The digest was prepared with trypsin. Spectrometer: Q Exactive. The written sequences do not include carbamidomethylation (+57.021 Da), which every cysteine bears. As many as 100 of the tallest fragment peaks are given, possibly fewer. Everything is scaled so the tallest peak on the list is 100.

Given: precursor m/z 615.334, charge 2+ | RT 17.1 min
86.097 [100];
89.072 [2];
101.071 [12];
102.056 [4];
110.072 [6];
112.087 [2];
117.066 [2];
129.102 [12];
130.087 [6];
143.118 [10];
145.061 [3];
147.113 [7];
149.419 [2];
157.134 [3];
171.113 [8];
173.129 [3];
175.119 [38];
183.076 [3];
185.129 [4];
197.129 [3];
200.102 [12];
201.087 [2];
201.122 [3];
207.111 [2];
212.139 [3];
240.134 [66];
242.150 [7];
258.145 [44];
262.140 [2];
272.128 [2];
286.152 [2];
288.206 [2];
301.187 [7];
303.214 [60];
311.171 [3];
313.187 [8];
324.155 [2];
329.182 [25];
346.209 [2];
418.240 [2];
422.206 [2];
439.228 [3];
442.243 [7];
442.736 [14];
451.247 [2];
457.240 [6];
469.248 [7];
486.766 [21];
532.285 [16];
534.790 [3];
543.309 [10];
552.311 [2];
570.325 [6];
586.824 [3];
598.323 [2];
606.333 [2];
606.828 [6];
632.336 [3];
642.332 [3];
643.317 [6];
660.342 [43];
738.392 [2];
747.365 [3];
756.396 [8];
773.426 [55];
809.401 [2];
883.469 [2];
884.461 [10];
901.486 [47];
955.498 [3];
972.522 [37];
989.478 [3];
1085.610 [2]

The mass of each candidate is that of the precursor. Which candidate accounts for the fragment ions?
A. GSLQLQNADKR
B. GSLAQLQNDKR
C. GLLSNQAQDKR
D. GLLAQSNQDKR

The answer is GSLAQLQNDKR, option B.

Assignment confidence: 99%
Peak identities: 86.097 -> imm(L/I), 101.071 -> imm(Q), 112.087 -> imm(R-NH3), 117.066 -> a2, 145.061 -> b2, 157.134 -> internal LA-CO, 173.129 -> internal SL-CO, 175.119 -> y1, 185.129 -> internal LA, 200.102 -> internal AQ, 201.122 -> internal SL, 240.134 -> b3-H2O, 242.150 -> internal QL, 258.145 -> b3, 301.187 -> a4, 303.214 -> y2, 311.171 -> b4-H2O, 313.187 -> internal LAQ, 329.182 -> b4, 418.240 -> y3, 439.228 -> b5-H2O, 442.243 -> y7-H2O++, 442.736 -> y7-NH3++, 451.247 -> y7++, 457.240 -> b5, 486.766 -> y8++, 532.285 -> y4, 534.790 -> y9-NH3++, 543.309 -> y9++, 552.311 -> b6-H2O, 570.325 -> b6, 586.824 -> y10++, 606.333 -> p-H2O++, 642.332 -> y5-H2O, 643.317 -> y5-NH3, 660.342 -> y5, 756.396 -> y6-NH3, 773.426 -> y6, 883.469 -> y7-H2O, 884.461 -> y7-NH3, 901.486 -> y7, 955.498 -> y8-NH3, 972.522 -> y8, 1085.610 -> y9